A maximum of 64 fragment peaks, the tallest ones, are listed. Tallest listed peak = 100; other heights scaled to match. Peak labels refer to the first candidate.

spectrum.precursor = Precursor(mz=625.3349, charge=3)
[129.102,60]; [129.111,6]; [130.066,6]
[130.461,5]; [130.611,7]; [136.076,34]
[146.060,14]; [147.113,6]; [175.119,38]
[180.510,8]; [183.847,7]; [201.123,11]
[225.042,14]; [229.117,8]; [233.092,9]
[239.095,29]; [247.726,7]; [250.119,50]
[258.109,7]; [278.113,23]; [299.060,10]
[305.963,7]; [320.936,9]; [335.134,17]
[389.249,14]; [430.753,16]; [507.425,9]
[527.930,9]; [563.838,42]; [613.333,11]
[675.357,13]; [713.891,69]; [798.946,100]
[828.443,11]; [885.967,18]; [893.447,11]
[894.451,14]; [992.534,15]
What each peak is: 175.119 = y1 +R, 389.249 = y3 +LT, 563.838 = y9^2, 713.891 = y12^2 +GQD, 798.946 = y14^2 +GI, 278.113 = b2 +NY, 335.134 = b3 +G, 250.119 = a2, 201.123 = internal-DI-CO, 229.117 = internal-DI, 136.076 = Imm-Y
Possible peptides:
1. NYGIGQDIQPKRDLTR [0.90]
Formula: C80H132N26O26 | Calculated monoisotopic mass: 1872.9806 Da | Bonds covered: 6 of 15 | Precursor neutral mass: 1872.983 Da | Order not shown by the fragments: N1-Y2, G5-D7, I8-D13, L14-T15

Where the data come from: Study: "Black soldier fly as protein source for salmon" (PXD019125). The biological material was derived from Salmo salar. Experimental condition: material: skin mucus; time: 7 weeks of feeding. Protease for the digest: trypsin. Instrument: Q Exactive; fragmentation: HCD.